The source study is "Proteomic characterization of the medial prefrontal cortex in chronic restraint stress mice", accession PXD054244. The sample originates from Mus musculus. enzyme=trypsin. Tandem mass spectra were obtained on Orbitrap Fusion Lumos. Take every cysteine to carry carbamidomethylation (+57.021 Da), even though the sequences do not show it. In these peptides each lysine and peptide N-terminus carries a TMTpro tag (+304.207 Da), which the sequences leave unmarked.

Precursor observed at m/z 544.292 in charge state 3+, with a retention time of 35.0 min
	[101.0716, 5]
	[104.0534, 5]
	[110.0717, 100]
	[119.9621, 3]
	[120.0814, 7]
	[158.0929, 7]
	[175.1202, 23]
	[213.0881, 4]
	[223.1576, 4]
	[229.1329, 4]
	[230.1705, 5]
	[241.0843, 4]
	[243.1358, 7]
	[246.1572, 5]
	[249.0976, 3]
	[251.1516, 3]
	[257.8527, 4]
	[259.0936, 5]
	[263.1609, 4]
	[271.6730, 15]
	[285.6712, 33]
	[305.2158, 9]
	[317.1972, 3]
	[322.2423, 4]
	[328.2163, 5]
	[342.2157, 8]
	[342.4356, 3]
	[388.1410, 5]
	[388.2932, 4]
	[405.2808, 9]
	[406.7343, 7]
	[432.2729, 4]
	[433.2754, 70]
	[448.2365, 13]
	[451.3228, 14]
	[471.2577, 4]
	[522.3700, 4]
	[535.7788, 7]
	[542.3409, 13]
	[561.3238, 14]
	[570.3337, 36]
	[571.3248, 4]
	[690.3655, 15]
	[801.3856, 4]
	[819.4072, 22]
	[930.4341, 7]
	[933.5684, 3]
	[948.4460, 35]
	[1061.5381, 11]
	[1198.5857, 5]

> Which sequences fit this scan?
QHLEEELMAAR
Est. probability: 0.99

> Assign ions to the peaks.
175.1202 = y1 +R, 246.1572 = y2 +A, 317.1972 = y3 +A, 448.2365 = y4 +M, 561.3238 = y5 +L, 690.3655 = y6 +E, 819.4072 = y7 +E, 948.4460 = y8 +E, 1061.5381 = y9 +L, 1198.5857 = y10 +H, 433.2754 = b1 +Q, 570.3337 = b2 +H, 285.6712 = b2++, 342.2157 = b3++ +L, 406.7343 = b4++ +E, 471.2577 = b5++ +E, 535.7788 = b6++ +E, 158.0929 = y1-NH3, 229.1329 = y2-NH3, 930.4341 = y8-H2O, 405.2808 = a1, 542.3409 = a2, 223.1576 = internal HL-CO, 241.0843 = internal EE-H2O, 243.1358 = internal LE, 251.1516 = internal HL, 259.0936 = internal EE, 101.0716 = imm(Q), 104.0534 = imm(M), 110.0717 = imm(H), 305.2158 = whole tag

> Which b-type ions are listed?
b1, b2, b3, b4, b5 and b6.